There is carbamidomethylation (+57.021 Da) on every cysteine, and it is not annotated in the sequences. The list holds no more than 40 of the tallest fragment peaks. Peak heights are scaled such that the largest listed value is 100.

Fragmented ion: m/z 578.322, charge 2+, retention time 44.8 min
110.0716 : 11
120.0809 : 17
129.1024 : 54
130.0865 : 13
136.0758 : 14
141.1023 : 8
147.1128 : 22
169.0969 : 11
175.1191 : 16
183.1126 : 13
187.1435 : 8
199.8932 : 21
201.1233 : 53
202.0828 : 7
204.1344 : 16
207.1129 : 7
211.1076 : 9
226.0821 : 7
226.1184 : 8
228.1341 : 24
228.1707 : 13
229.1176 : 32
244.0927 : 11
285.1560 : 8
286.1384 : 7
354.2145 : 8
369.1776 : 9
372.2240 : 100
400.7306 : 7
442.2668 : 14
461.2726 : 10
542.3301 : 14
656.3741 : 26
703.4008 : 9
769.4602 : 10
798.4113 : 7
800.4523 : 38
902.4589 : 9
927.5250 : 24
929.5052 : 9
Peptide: VEGTINGLPAGK
Reliability: 99%
Elemental formula: C50H86N14O17 | Backbone bonds with an ion: 8 of 11 | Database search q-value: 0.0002 | Protein match: superoxide dismutase (GEV33_011676, A0A8J6L7V8) | Location: 45-56 | Residues whose order the peaks leave open: V1-E2, G7-L8, P9-A10
Identified fragments:
110.0716 : 11 none
120.0809 : 17 none
129.1024 : 54 y1-H2O
130.0865 : 13 y1-NH3
136.0758 : 14 none
141.1023 : 8 PA-CO internal
147.1128 : 22 y1
169.0969 : 11 PA internal
175.1191 : 16 none
183.1126 : 13 none
187.1435 : 8 none
199.8932 : 21 none
201.1233 : 53 a2
202.0828 : 7 none
204.1344 : 16 y2
207.1129 : 7 none
211.1076 : 9 b2-H2O
226.0821 : 7 none
226.1184 : 8 PAG internal
228.1341 : 24 IN internal
228.1707 : 13 none
229.1176 : 32 b2
244.0927 : 11 none
285.1560 : 8 ING internal
286.1384 : 7 b3
354.2145 : 8 y4-H2O
369.1776 : 9 b4-H2O
372.2240 : 100 y4
400.7306 : 7 none
442.2668 : 14 none
461.2726 : 10 none
542.3301 : 14 y6
656.3741 : 26 y7
703.4008 : 9 none
769.4602 : 10 y8
798.4113 : 7 none
800.4523 : 38 none
902.4589 : 9 none
927.5250 : 24 y10
929.5052 : 9 none

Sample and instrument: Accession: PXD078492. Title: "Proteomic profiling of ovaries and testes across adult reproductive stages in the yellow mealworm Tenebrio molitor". Biological source: Tenebrio molitor. The sample: material: ovary; time: 1 days post-eclosion. The sample was digested using trypsin. Instrument used: Q Exactive HF. Fragmentation used: HCD.